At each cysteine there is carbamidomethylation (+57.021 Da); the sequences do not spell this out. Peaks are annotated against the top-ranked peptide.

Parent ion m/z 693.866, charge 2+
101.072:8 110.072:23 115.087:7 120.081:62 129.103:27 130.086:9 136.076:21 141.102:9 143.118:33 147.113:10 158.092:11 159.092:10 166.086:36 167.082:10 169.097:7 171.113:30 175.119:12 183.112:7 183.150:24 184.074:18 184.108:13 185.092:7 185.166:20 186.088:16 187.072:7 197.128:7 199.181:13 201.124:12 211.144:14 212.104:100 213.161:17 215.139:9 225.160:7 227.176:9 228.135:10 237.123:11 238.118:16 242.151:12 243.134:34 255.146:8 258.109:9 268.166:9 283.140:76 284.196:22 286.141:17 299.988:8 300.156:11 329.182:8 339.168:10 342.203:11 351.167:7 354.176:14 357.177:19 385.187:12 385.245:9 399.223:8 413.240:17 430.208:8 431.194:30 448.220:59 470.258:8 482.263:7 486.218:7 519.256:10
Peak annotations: y1+ = 166.086; y2+ = 237.123; y3+ = 351.167; y4+ = 448.220; y5+ = 519.256; b2+ = 171.113; b3+ = 284.196; b4+ = 413.240; y4-H2O+ = 430.208; y4-NH3+ = 431.194; a2+ = 143.118; a4+ = 385.245; internal VAA = 242.151; internal AAD = 258.109; internal VAP = 268.166; internal APN = 283.140; internal ADV = 286.141; internal EVA = 300.156; internal IEV = 342.203; internal APNA = 354.176; internal VAAD = 357.177; imm(F) = 120.081
Candidates, best first:
1) GLIEVAADVAPNAF (firm, 99%)
Modifications: none; Elemental formula: C63H99N15O20; Explained intensity: 46%; Cleavages seen: 8 of 13; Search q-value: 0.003; Protein: Malate dehydrogenase (tca-16, U9WGI5); Location: 101-114; Measured neutral mass: 1385.717 Da; Stretches of unproven order: G1-L2, V5-V9

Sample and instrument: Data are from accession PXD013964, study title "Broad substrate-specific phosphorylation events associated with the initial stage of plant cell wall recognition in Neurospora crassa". The sample originates from Neurospora crassa. The sample: strain: FGSC 2489; genotype: wild type; medium: Vogel's salts, pre-grown on 2% sucrose; treatment: D-galacturonic acid + L-rhamnose; dose: 1 mM each; time: 2 minute. The digestion used trypsin. Acquired on Q Exactive.